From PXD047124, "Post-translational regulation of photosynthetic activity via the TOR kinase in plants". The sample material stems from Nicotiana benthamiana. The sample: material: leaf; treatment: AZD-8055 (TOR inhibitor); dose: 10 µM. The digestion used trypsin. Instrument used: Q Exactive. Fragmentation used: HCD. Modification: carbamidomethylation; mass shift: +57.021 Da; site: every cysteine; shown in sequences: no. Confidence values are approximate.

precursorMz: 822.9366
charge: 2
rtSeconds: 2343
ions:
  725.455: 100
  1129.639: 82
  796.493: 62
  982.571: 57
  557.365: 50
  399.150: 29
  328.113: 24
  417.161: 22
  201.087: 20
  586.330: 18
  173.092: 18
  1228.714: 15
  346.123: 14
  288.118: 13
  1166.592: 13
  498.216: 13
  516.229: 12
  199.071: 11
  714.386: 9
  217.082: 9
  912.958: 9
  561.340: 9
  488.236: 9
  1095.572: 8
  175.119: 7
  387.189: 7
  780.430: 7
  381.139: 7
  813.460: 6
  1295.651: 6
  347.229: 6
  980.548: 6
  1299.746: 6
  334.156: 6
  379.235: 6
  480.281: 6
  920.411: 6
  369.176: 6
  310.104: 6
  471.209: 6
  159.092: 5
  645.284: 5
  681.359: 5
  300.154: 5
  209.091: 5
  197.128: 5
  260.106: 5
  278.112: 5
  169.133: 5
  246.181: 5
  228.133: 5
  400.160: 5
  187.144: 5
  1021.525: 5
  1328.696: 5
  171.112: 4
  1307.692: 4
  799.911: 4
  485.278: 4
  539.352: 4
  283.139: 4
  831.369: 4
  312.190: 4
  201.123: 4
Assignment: ESEAVFWAPAPLTVK (prob. 99%)
Precursor error: +1.7 ppm
Explained intensity: 77%
Bonds covered: 10 of 14
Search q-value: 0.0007
Neutral mass: 1643.859 Da
Order taken from the database: E1-S2, P9-A10, P11-L12, V14-K15
Marked peaks: 246.181 = y2; 347.229 = y3; 557.365 = y5; 725.455 = y7; 796.493 = y8; 982.571 = y9; 1129.639 = y10; 1228.714 = y11; 1299.746 = y12; 217.082 = b2; 346.123 = b3; 417.161 = b4; 516.229 = b5; 920.411 = b8; 539.352 = y5-H2O; 199.071 = b2-H2O; 328.113 = b3-H2O; 399.150 = b4-H2O; 498.216 = b5-H2O; 645.284 = b6-H2O; 831.369 = b7-H2O; 488.236 = a5; 171.112 = int AV; 173.092 = int EA-CO; 201.087 = int EA; 201.123 = int TV; 288.118 = int SEA; 300.154 = int EAV; 312.190 = int PLT; 334.156 = int FW; 379.235 = int PAPL; 387.189 = int SEAV; 480.281 = int PAPLT; 159.092 = imm. W